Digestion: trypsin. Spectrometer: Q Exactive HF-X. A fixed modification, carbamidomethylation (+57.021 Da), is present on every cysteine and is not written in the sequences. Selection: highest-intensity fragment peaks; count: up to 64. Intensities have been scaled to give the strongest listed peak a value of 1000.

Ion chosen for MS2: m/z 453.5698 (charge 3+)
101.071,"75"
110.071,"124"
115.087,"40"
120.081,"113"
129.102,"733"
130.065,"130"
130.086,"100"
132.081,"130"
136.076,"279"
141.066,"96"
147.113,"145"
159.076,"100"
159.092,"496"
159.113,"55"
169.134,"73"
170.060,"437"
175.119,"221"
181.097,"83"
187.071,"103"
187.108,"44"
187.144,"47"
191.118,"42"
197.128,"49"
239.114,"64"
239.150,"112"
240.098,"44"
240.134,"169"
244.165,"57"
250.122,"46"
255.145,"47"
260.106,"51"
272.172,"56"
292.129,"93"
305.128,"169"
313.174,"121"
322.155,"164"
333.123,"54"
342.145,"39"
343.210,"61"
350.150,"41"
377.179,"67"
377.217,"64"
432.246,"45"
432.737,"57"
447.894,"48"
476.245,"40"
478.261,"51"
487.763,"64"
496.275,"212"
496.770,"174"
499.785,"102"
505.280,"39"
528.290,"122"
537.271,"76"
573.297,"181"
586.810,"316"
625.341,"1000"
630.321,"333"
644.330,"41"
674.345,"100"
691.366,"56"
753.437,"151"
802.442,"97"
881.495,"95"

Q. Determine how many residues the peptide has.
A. Length: 11 residues.

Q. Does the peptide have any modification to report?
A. Negative.

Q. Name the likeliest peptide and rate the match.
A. WYQQKPGQAPR
Estimated confidence: confident

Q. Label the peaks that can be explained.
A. imm. Q = 101.07 | imm. Y = 136.08 | imm. W = 159.09 | y1 = 175.12 | y2-NH3 = 255.15 | y2 = 272.17 | internal YQ = 292.13 | y6++ = 313.17 | a2 = 322.16 | y3 = 343.21 | b2 = 350.15 | y8-NH3++ = 432.74 | parent-NH3+++ = 447.89 | y9-NH3++ = 496.77 | y9++ = 505.28 | y5 = 528.29 | y10++ = 586.81 | y6 = 625.34 | y7 = 753.44 | y8 = 881.50

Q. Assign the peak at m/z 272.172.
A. The peak at m/z 272.172 is the ion y2, which here means the last 2 residues (PR), charge 1+.

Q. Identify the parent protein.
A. Immunoglobulin kappa variable 3D-7 (IGKV3D-7, A0A0C4DH55, Homo sapiens), residues 59 to 69 (shared; other genes: 6).